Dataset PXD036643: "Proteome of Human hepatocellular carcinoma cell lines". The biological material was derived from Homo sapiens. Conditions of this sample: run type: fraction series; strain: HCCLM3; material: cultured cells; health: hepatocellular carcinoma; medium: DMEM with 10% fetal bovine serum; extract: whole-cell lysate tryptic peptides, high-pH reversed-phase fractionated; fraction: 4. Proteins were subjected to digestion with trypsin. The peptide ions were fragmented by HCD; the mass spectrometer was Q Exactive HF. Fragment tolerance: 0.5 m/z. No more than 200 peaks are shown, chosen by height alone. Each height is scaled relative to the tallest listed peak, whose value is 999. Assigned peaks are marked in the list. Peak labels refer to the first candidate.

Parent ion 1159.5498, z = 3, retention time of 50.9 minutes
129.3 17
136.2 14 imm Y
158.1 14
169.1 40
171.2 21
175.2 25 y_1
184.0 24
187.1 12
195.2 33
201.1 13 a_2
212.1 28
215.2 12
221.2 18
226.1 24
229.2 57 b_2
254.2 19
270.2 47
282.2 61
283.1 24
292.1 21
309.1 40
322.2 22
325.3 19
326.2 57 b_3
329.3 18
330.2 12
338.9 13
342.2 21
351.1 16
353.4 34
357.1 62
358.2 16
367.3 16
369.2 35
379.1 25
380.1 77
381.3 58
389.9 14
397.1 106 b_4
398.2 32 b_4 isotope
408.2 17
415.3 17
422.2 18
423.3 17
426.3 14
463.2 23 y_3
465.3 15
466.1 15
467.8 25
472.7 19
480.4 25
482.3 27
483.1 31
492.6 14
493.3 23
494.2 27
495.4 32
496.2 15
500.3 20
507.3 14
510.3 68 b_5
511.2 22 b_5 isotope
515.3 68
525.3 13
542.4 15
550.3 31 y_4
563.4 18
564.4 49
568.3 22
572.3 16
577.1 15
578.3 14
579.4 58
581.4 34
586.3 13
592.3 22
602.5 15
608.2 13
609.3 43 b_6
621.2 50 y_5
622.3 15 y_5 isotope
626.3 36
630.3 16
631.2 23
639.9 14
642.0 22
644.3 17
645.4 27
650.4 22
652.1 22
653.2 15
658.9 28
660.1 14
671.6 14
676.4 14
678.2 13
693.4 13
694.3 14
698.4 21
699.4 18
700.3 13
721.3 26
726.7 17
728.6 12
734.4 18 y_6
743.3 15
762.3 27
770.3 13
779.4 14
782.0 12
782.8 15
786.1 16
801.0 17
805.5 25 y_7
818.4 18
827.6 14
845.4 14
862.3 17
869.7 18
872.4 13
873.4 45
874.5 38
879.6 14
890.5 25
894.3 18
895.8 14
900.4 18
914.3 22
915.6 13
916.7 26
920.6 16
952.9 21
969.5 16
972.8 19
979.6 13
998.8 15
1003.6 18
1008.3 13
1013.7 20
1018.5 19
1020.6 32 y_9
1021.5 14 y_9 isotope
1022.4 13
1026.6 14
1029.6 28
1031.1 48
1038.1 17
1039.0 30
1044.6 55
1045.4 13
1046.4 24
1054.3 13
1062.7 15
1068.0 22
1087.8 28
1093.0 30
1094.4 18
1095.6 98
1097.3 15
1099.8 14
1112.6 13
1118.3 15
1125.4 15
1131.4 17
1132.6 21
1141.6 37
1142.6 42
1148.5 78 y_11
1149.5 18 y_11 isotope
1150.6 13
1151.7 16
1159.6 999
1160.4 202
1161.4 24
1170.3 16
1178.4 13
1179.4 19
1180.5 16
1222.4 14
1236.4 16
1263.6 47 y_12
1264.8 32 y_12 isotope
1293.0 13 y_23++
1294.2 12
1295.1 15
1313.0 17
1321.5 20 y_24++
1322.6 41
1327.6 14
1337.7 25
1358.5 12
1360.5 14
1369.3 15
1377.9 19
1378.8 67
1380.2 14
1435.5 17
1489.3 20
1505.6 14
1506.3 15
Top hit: NNPAIVIIGNNGQIHYDHQN(deam)DGASQALASC(cam)QR (prob. 75%) or NNPAIVIIGNN(deam)GQIHYDHQNDGASQALASC(cam)QR (prob. 10%)
Protein match: Protein ERGIC-53 (LMAN1, P49257)
Species: Homo sapiens
Neutral mass: 3475.628 Da